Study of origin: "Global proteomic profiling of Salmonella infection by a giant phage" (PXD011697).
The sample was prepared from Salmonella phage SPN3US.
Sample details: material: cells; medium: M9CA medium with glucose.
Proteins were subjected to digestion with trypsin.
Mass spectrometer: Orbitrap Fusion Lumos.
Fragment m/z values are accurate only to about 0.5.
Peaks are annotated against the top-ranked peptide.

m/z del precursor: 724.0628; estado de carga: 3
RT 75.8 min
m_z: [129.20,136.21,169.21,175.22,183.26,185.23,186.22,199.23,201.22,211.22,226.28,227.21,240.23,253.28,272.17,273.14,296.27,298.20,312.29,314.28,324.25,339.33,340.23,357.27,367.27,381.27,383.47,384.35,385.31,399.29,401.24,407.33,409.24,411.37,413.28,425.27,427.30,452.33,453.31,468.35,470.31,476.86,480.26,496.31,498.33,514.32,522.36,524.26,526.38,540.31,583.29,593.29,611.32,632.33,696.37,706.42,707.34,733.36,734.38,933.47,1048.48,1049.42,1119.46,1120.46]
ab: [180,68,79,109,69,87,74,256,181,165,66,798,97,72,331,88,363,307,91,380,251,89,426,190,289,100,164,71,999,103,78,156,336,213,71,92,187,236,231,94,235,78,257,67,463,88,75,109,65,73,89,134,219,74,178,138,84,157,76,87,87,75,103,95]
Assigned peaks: 175.22 -> y1; 632.33 -> y5; 733.36 -> y6; 367.27 -> y6++; 933.47 -> y8; 1048.48 -> y9; 1119.46 -> y10; 226.28 -> b2; 468.35 -> b4; 583.29 -> b5; 476.86 -> b8++; 526.38 -> b9++; 480.26 -> b13+++; 399.29 -> y3-H2O; 734.38 -> y6 isotope
Ranked matches: {"KPELDAK(cam)LVADSITSQLER": 0.35}